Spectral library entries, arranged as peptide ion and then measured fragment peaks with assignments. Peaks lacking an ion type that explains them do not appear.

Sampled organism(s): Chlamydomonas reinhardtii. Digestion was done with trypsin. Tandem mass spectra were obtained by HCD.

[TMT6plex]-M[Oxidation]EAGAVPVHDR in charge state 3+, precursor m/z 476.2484
(110.071 43) Imm-H
(112.087 13) Imm-R-NH3
(157.108 6) y1-H2O
(158.092 22) y1-NH3
(175.118 100) y1
(214.106 6) y3^2+
(230.169 59) tag ion
(290.145 7) y2
(312.166 10) y5^2+
(377.204 7) b1
(410.177 14) y3-NH3
(427.203 34) y3
(442.249 8) b2-CH4SO
(478.252 3) a2
(506.247 17) b2
(513.284 4) b3-CH4SO
(526.271 23) y4
(570.306 57) b4-CH4SO
(577.285 8) b3
(605.314 3) y5-H2O
(606.297 9) y5-NH3
(623.324 80) y5
(634.304 61) b4
(641.343 52) b5-CH4SO
(677.347 19) a5
(705.341 41) b5
(740.413 5) b6-CH4SO
Confidence in the match: 99%

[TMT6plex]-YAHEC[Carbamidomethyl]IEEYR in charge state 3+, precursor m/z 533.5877
(110.071 96) Imm-H
(112.087 3) Imm-R-NH3
(133.043 9) Imm-C(cam)
(136.075 18) Imm-Y
(158.092 12) y1-NH3
(175.118 25) y1
(181.108 2) int AH-CO
(209.102 3) int AH
(215.138 1) int IE-CO
(230.169 15) tag ion
(239.113 1) int HE-CO
(241.081 1) int EE-H2O
(243.133 3) int IE
(246.126 12) int C[Carbamidomethyl]I-CO
(259.091 5) int EE
(262.084 1) int EC[Carbamidomethyl]-CO
(267.107 2) int HE
(272.069 5) int EC[Carbamidomethyl]-H2O
(274.121 4) int C[Carbamidomethyl]I
(290.079 6) int EC[Carbamidomethyl]
(301.167 38) b3^2+
(321.154 11) y2-NH3
(338.147 1) int AHE
(338.181 42) y2
(365.237 7) a1
(365.688 23) b4^2+
(372.174 2) int IEE
(385.153 2) int EC[Carbamidomethyl]I-H2O
(393.232 34) b1
(403.162 4) int EC[Carbamidomethyl]I
(436.274 17) a2
(436.698 2) b5-H2O^2+
(445.703 21) b5^2+
(449.212 2) y3-H2O
(450.194 2) y3-NH3
(464.269 100) b2
(467.223 13) y3
(502.245 2) b6^2+
(527.582 2) p-H2O^3+
(557.760 2) b7-H2O^2+
(566.766 3) b7^2+
(568.243 2) y8^2+
(573.332 12) a3
(578.254 6) y4-H2O
(579.237 2) y4-NH3
(596.265 29) y4
(601.327 26) b3
(702.374 3) a4
(709.349 22) y5
(730.369 11) b4
(851.366 1) y6-H2O
(852.353 3) y6-NH3
(862.402 1) a5
(869.378 28) y6
(890.400 2) b5
(980.410 5) y7-H2O
(998.420 17) y7
Confidence in the match: 99%

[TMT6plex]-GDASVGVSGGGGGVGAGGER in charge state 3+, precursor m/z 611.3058
(112.086 2) Imm-R-NH3
(115.050 2) int GG
(145.060 7) int SG
(157.096 6) int VG
(158.092 8) y1-NH3
(172.071 3) int GGG
(175.118 38) y1
(184.071 2) int SGG-H2O
(187.070 2) int DA
(187.107 4) int SV
(202.081 2) int SGG
(226.117 7) int SVG-H2O
(229.092 5) int GGGG
(230.169 45) tag ion
(244.128 6) int SVG
(287.190 6) b1
(304.160 2) y2
(344.155 2) y3-NH3
(401.176 8) y4-NH3
(402.217 14) b2
(418.203 9) y4
(445.259 3) a3
(473.255 13) b3
(489.240 7) y5
(529.234 8) y6-NH3
(532.291 9) a4
(542.275 22) b4-H2O
(546.261 47) y6
(560.286 52) b4
(631.359 17) a5
(641.342 6) b5-H2O
(645.329 7) y7
(659.354 25) b5
(698.364 4) b6-H2O
(702.351 11) y8
(716.375 100) b6
(759.370 14) y9
(787.449 10) a7
(815.443 10) b7
(816.392 13) y10
(873.414 16) y11
(930.436 15) y12
(1017.467 22) y13
Confidence in the match: 99%

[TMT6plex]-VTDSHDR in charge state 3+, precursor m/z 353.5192
(110.071 100) Imm-H
(112.087 11) Imm-R-NH3
(158.092 13) y1-NH3
(175.118 97) y1
(197.103 5) int SH-CO
(207.087 4) int SH-H2O
(214.105 58) y3^2+
(225.098 15) int SH
(230.169 59) tag ion
(253.092 4) int HD
(257.621 13) y4^2+
(273.118 15) y2-NH3
(290.144 43) y2
(301.242 21) a1
(329.237 31) b1
(402.291 3) a2
(412.274 6) b2-H2O
(427.204 21) y3
(430.284 17) b2
(514.235 11) y4
(545.311 40) b3
(730.306 5) y6
Confidence in the match: 99%

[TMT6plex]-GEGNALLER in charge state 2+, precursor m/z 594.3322
(112.087 13) Imm-R-NH3
(158.092 14) y1-NH3
(175.118 100) y1
(230.170 55) tag ion
(243.108 2) int GNA
(287.134 7) y2-NH3
(287.190 9) b1
(304.160 3) y2
(388.239 13) a2
(400.217 8) y3-NH3
(416.233 8) b2
(417.244 3) y3
(559.300 3) a4
(585.325 7) p-H2O^2+
(585.815 4) p-NH3^2+
(587.297 33) b4
(601.363 4) y5
(630.336 15) a5
(658.334 80) b5
(698.384 3) y6-NH3
(743.421 15) a6
(754.388 3) b6-NH3
(771.417 64) b6
(856.506 4) a7
(884.499 18) b7
(901.467 7) y8
(1013.544 14) b8
Confidence in the match: 99%